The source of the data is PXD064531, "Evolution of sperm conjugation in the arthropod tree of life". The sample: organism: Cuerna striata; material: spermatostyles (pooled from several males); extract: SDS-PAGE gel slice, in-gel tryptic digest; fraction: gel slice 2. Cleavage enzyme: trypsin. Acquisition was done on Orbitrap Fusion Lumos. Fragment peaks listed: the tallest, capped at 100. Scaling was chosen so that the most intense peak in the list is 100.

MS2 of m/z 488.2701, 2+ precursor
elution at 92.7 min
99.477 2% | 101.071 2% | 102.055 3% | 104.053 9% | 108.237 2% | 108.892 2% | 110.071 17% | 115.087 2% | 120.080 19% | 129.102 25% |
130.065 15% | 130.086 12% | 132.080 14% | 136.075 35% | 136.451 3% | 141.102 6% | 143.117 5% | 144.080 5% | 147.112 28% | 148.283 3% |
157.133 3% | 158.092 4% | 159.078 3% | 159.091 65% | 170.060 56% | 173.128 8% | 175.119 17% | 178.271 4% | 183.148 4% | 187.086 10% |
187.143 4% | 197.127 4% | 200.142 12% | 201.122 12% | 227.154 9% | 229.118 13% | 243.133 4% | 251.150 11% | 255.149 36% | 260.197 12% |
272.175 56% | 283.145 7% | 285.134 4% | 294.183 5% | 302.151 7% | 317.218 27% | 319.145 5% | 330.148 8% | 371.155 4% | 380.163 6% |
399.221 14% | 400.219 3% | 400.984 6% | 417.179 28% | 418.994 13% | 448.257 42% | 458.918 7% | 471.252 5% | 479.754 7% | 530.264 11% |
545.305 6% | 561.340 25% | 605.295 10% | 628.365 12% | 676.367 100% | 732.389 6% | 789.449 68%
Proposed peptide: WIDIMGLK
Match probability: 99%
Alternatives: none in contention
Precursor error: -0.3 ppm
Intensity explained: 54%
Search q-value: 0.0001
Order taken from the database: none
Explained peaks:
104.053  M immonium
129.102  y1-H2O
130.086  y1-NH3
147.112  y1
159.091  W immonium
201.122  internal-ID-CO
229.118  internal-ID
260.197  y2
272.175  a2
302.151  internal-IMG
317.218  y3
417.179  internal-DIMG
448.257  y4
479.754  p-NH3(2+)
561.340  y5
676.367  y6
789.449  y7